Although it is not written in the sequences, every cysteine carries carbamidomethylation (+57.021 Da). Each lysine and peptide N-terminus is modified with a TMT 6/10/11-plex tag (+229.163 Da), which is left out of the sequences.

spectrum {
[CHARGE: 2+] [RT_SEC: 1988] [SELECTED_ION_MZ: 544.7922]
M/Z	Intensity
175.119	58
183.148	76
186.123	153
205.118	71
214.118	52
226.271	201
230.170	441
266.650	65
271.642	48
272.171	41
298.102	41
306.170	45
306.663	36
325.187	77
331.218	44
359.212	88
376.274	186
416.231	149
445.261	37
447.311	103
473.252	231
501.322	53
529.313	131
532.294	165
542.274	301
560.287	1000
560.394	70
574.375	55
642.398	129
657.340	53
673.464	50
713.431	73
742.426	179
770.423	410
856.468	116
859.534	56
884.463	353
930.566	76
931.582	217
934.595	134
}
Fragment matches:
y2 +VS	205.118
b1 +E	359.212
b2 +N	473.252
b3 +S	560.287
b4 +P	657.340
b5 +L	770.423
b6 +N	884.463
b3-H2O	542.274
a1	331.218
a2	445.261
a3	532.294
a5	742.426
a6	856.468
internal NV-CO	186.123
internal NV	214.118
internal PLN	325.187
intact tag	230.170
Interpretation: ENSPLNVS - 98%
Formula: C43[13C]4H78N11[15N]O17
Mass error: -1.3 ppm
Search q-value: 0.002
From protein: Tissue factor (F3, P13726)
Protein's organism: Homo sapiens
Residues the ladder does not order: V7-S8

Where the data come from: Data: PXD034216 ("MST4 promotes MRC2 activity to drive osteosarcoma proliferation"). Organism(s): Homo sapiens. Recorded for this sample: strain: SaOS-2; material: osteosarcoma cells; tmt mix: MST4 overexpression and empty vector control, three replicates each. Cleaved with trypsin. Measured on Orbitrap Fusion (HCD).